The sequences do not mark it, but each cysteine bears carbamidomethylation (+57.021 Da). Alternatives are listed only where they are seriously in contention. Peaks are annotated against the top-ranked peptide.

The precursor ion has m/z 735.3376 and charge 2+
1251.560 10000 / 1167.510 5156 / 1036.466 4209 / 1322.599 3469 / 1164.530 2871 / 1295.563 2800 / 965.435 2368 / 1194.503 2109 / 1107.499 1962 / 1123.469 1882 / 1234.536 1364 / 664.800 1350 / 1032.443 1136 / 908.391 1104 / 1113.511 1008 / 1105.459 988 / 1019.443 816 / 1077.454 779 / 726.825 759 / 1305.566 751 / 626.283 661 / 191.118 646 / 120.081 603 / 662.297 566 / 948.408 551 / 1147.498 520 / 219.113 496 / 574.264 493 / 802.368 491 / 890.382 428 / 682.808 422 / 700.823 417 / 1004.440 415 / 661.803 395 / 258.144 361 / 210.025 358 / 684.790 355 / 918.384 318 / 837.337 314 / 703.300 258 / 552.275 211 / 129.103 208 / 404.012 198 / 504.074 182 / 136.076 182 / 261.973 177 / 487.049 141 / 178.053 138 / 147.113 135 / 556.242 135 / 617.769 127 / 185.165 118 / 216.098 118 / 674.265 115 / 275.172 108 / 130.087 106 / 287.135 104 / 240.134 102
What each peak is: {"147.113": "y(1) +K", "275.172": "y(2) +Q", "552.275": "y(5) +GGY", "703.300": "y(6) +E[+21.9819]", "802.368": "y(7) +V", "965.435": "y(8) +Y", "1036.466": "y(9) +A", "1107.499": "y(10) +A", "1164.530": "y(11) +G", "1251.560": "y(12) +S", "626.283": "y(12)++", "1322.599": "y(13) +A", "661.803": "y(13)++", "219.113": "b(2) +FA", "918.384": "b(9)", "1032.443": "b(11) +GG", "129.103": "y(1)-H2O", "130.087": "y(1)-NH3", "258.144": "y(2)-NH3", "948.408": "y(8)-NH3", "1019.443": "y(9)-NH3", "1147.498": "y(11)-NH3", "1234.536": "y(12)-NH3", "617.769": "y(12)-NH3++", "1305.566": "b(13)-H2O", "191.118": "a(2)", "1004.440": "a(11)", "726.825": "p-NH3++", "216.098": "internal ASG", "287.135": "internal ASGA", "120.081": "imm. F", "136.076": "imm. Y"}
Best hit: FASGAAYVEGGYQK plus a sodium ion in place of a proton (+21.982 Da), site not determined
Match confidence: 0.90
Source protein: Uncharacterized protein (CHLRE_09g405500v5, A0A2K3DF70)

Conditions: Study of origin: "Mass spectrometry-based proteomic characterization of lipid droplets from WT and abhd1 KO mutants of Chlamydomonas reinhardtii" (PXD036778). Species of origin: Chlamydomonas reinhardtii. Experimental condition: material: isolated lipid droplets; treatment: nitrogen starvation; genotype: abhd1-1 knockout. Proteolysis was carried out with trypsin. Data acquired on Q Exactive HF.